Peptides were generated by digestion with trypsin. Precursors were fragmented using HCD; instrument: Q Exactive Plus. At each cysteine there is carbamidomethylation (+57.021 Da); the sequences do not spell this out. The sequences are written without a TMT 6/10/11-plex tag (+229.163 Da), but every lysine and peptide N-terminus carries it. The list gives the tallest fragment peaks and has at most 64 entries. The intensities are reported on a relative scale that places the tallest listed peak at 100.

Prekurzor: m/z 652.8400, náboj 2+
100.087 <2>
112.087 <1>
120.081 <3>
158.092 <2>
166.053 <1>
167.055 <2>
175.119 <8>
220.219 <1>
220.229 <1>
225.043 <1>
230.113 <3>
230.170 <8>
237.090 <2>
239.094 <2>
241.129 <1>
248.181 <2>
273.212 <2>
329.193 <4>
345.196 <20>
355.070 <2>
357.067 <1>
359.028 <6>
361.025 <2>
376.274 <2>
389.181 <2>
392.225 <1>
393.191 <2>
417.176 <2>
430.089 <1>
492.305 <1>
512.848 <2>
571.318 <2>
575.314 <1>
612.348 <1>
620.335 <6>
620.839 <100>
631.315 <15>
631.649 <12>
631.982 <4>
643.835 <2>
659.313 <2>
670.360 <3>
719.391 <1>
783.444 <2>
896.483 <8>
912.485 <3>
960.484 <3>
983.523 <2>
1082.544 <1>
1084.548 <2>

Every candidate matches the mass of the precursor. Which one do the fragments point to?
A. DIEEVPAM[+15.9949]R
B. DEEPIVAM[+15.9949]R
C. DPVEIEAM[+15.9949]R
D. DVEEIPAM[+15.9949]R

Which one? C, DPVEIEAM[+15.9949]R. Matched b and y ions by option: 6 for A, 6 for B, 8 for C and 6 for D.

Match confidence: very high
Peak labels: 175.119 is y1, 393.191 is y3, 960.484 is y8, 345.196 is b1, 670.360 is b4, 783.444 is b5, 912.485 is b6, 983.523 is b7, 158.092 is y1-17, 329.193 is y3-64, 571.318 is y5-64, 896.483 is y8-64, 620.839 is parent-64^2, 643.835 is parent-18^2, 112.087 is R-17 immonium, 230.170 is cleaved tag